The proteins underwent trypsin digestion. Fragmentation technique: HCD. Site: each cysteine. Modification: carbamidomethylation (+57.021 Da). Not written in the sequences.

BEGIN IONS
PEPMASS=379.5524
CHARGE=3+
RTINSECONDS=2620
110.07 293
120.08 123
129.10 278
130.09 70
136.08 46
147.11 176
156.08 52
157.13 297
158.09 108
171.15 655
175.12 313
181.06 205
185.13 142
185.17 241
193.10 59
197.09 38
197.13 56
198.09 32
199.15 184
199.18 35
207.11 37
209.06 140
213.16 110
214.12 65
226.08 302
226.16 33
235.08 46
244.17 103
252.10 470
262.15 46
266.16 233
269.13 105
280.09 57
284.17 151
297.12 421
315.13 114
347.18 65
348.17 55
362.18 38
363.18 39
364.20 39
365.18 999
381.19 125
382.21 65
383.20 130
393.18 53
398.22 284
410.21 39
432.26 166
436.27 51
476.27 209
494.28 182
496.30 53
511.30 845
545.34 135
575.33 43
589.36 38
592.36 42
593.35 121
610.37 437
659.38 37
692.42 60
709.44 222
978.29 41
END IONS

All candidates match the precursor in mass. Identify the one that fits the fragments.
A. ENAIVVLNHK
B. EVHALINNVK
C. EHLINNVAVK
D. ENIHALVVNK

(A)
The number of matched b and y ions is 7 for A, 1 for B, 1 for C and 1 for D.

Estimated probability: 99%
Fragment matches: 110.07: immonium H, 129.10: y1-H2O+, 130.09: y1-NH3+, 147.11: y1+, 226.08: b2-H2O+, 266.16: y2-H2O+, 284.17: y2+, 297.12: b3-H2O+, 315.13: b3+, 381.19: y3-NH3+, 398.22: y3+, 410.21: b4-H2O+, 494.28: y4-NH3+, 511.30: y4+, 593.35: y5-NH3+, 610.37: y5+, 692.42: y6-NH3+, 709.44: y6+